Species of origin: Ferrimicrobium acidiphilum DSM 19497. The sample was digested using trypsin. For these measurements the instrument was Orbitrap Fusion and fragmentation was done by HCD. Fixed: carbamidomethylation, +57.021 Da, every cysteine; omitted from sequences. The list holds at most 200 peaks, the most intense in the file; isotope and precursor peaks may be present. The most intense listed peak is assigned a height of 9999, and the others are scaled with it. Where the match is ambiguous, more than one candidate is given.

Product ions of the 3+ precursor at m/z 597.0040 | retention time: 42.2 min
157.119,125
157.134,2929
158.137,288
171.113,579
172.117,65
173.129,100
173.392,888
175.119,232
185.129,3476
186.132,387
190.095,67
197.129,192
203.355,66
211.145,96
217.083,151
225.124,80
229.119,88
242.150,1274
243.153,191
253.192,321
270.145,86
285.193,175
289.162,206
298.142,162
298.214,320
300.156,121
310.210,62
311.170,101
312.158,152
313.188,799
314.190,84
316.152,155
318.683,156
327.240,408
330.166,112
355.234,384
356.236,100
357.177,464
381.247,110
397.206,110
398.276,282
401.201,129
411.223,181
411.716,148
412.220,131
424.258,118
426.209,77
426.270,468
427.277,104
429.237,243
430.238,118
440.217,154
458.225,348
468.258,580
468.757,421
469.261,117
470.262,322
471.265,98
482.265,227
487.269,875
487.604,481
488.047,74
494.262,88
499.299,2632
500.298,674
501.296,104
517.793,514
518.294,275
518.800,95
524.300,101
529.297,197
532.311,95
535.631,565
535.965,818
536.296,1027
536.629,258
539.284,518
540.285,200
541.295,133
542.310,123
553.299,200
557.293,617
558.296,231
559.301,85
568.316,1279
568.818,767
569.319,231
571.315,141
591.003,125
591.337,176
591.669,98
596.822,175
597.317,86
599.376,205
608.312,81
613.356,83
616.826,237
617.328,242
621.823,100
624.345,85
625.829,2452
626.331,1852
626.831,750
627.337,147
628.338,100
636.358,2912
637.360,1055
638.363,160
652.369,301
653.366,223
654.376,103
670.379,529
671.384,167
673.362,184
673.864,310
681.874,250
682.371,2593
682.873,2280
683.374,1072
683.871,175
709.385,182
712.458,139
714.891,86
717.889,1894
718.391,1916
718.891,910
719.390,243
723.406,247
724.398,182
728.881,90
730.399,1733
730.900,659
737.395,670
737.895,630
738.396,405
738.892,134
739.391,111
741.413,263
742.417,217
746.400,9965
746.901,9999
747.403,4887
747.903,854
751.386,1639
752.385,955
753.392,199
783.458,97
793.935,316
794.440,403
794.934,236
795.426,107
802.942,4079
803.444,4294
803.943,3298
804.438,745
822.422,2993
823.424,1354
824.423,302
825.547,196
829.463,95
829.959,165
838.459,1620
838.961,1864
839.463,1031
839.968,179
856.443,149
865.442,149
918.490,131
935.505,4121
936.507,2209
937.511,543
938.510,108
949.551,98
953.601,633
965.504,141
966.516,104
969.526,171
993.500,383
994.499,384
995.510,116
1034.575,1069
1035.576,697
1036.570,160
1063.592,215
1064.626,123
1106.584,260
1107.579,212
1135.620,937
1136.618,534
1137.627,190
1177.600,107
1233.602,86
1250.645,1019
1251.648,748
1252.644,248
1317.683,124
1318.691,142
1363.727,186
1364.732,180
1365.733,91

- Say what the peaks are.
  157.134 a2, 158.137 a2 isotope, 171.113 internal IG, 172.117 internal IG isotope, 175.119 y1, 185.129 b2, 186.132 b2 isotope, 211.145 internal PL, 217.083 internal DT, 229.119 internal LD, 242.150 internal AIG, 243.153 internal AIG isotope, 289.162 y2, 298.142 internal DTV-H2O, 298.214 b3, 300.156 internal ALD, 312.158 internal LDT-H2O, 313.188 internal AIGA, 314.190 internal AIGA isotope, 316.152 internal DTV, 318.683 y5 2+, 327.240 a4, 330.166 internal LDT, 355.234 b4, 356.236 b4 isotope, 357.177 internal GALD, 398.276 a5, 401.201 internal ALDT, 411.716 y7 2+, 412.220 y7 2+ isotope, 426.270 b5, 427.277 b5 isotope, 429.237 internal LDTV, 430.238 internal LDTV isotope, 468.258 y8 2+, 468.757 y8 2+ isotope, 469.261 y8 2+ 2nd isotope, 499.299 y4, 500.298 y4 isotope, 517.793 y9 2+, 518.294 y9 2+ isotope, 518.800 y9 2+ 2nd isotope, 535.631 y15 3+, 535.965 y15 3+ isotope, 536.296 y15 3+ 2nd isotope, 536.629 y15 3+ 3rd isotope, 568.316 y10 2+, 568.818 y10 2+ isotope, 569.319 y10 2+ 2nd isotope, 591.003 precursor-H2O 3+, 591.337 precursor-H2O 3+ isotope, 591.669 precursor-H2O 3+ 2nd isotope, 616.826 y11-H2O 2+, 617.328 y11-H2O 2+ isotope, 625.829 y11 2+, 626.331 y11 2+ isotope, 626.831 y11 2+ 2nd isotope, 627.337 y11 2+ 3rd isotope, 636.358 y5, 637.360 y5 isotope, 638.363 y5 2nd isotope, 673.362 y12-H2O 2+, 673.864 y12-NH3 2+, 682.371 y12 2+, 682.873 y12 2+ isotope, 683.374 y12 2+ 2nd isotope, 683.871 y12 2+ 3rd isotope, 717.889 y13 2+, 718.391 y13 2+ isotope, 718.891 y13 2+ 2nd isotope, 719.390 y13 2+ 3rd isotope, 737.395 y14-H2O 2+, 737.895 y14-H2O 2+ isotope, 738.396 y14-H2O 2+ 2nd isotope, 738.892 y14-H2O 2+ 3rd isotope, 746.400 y14 2+, 746.901 y14 2+ isotope, 747.403 y14 2+ 2nd isotope, 747.903 y14 2+ 3rd isotope, 751.386 y6, 752.385 y6 isotope, 753.392 y6 2nd isotope, 793.935 y15-H2O 2+, 794.440 y15-H2O 2+ isotope, 794.934 y15-H2O 2+ 2nd isotope, 802.942 y15 2+, 803.444 y15 2+ isotope, 803.943 y15 2+ 2nd isotope, 804.438 y15 2+ 3rd isotope, 822.422 y7, 823.424 y7 isotope, 824.423 y7 2nd isotope, 829.463 y16-H2O 2+, 829.959 y16-H2O 2+ isotope, 838.459 y16 2+, 838.961 y16 2+ isotope, 839.463 y16 2+ 2nd isotope, 839.968 y16 2+ 3rd isotope, 935.505 y8, 936.507 y8 isotope, 937.511 y8 2nd isotope, 938.510 y8 3rd isotope, 1034.575 y9, 1035.576 y9 isotope, 1135.620 y10, 1136.618 y10 isotope, 1137.627 y10 2nd isotope, 1250.645 y11, 1251.648 y11 isotope, 1252.644 y11 2nd isotope, 1363.727 y12, 1364.732 y12 isotope, 1365.733 y12 2nd isotope

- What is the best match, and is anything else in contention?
  LAIGALDTVLADHPLNR
How sure: 0.99